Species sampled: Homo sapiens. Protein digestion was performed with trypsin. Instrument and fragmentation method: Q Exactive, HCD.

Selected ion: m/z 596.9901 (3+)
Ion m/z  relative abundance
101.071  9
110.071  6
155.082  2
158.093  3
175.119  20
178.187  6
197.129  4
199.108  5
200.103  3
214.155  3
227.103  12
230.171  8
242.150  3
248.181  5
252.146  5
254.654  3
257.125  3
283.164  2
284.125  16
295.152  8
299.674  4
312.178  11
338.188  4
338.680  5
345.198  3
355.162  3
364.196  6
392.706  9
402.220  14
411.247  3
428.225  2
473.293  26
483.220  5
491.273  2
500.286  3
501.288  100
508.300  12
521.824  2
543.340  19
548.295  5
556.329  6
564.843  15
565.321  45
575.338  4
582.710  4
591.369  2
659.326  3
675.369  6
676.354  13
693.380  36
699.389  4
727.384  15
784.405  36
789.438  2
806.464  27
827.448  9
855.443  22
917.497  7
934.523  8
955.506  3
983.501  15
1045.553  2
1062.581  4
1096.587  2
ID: (tmt)-DGVPEGAQLQGPVHR (0.99)
Molecular formula: C74[13C]4H126N23[15N]O24; Calculated mass: 1787.9481 Da; Matched intensity: 84%; Bond coverage: 13 of 14; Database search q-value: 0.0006; Protein: Y-box-binding protein 3 (YBX3, P16989); Taxon: Homo sapiens; Precursor neutral mass: 1787.948 Da; Order not fixed by the main ion series: P4-E5
Peak annotations:
ion	m/z
b3+	501.288
y5+	565.321
b6+	784.405
y6+	693.380
y7+	806.464
a3+	473.293
b7+	855.443
y1+	175.119
int. PEG	284.125
b8+	983.501
b5+	727.384
b2+	402.220
y6-NH3+	676.354
y4+	508.300
int. PE	227.103
y2+	312.178
a7+	827.448
imm(Q)	101.071
y8+	934.523
y2-NH3+	295.152
intact tag	230.171
y8-NH3+	917.497
imm(H)	110.071
int. PEGAQ	483.220
y5-NH3+	548.295
y6-NH3++	338.680
int. PE-CO	199.108
y10+	1062.581
a5+	699.389
int. VP	197.129
y3+	411.247
a8+	955.506
int. QL-CO	214.155
y4++	254.654
b1+	345.198
int. QL	242.150
int. AQ	200.103
int. GAQ	257.125
int. PEGA	355.162
y1-NH3+	158.093
y5++	283.164
y4-NH3+	491.273
y10-NH3+	1045.553
y7-NH3+	789.438
int. GP	155.082
b9+	1096.587